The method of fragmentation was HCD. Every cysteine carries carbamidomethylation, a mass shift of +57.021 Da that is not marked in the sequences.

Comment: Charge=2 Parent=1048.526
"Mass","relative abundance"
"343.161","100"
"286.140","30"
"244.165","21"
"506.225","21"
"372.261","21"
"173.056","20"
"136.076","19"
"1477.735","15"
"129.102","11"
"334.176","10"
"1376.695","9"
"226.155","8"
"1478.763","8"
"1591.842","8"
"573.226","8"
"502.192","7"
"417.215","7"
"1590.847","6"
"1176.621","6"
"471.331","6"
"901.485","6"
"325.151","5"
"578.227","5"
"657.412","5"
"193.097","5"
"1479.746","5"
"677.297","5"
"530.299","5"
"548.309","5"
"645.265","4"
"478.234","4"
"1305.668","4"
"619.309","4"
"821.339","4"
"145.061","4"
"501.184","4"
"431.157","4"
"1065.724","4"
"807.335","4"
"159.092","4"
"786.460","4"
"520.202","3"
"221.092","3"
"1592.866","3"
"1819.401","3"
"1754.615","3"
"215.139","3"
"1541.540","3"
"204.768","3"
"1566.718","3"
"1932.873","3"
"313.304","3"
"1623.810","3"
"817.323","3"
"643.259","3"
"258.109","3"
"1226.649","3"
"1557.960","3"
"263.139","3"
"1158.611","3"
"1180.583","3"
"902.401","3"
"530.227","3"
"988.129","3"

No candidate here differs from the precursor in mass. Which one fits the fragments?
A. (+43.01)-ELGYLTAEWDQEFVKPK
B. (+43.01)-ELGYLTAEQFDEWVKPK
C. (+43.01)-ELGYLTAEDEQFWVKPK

Answer: B, (+43.01)-ELGYLTAEQFDEWVKPK.

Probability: 0.90
What each peak is:
* 129.102 = y1-H2O
* 136.076 = imm. Y
* 145.061 = a1
* 159.092 = imm. W
* 173.056 = b1
* 193.097 = int GY-CO
* 215.139 = int LT
* 221.092 = int GY
* 226.155 = y2-H2O
* 244.165 = y2
* 258.109 = int EQ
* 286.140 = b2
* 325.151 = b3-H2O
* 334.176 = int LGY
* 343.161 = b3
* 372.261 = y3
* 431.157 = int DEW
* 471.331 = y4
* 478.234 = a4
* 506.225 = b4
* 520.202 = int EQFD
* 530.227 = int DEWV
* 578.227 = int FDEW
* 619.309 = b5
* 657.412 = y5
* 786.460 = y6
* 901.485 = y7
* 1158.611 = y9-H2O
* 1176.621 = y9
* 1305.668 = y10
* 1376.695 = y11
* 1477.735 = y12
* 1590.847 = y13
* 1591.842 = y13 isotope
* 1932.873 = b16-NH3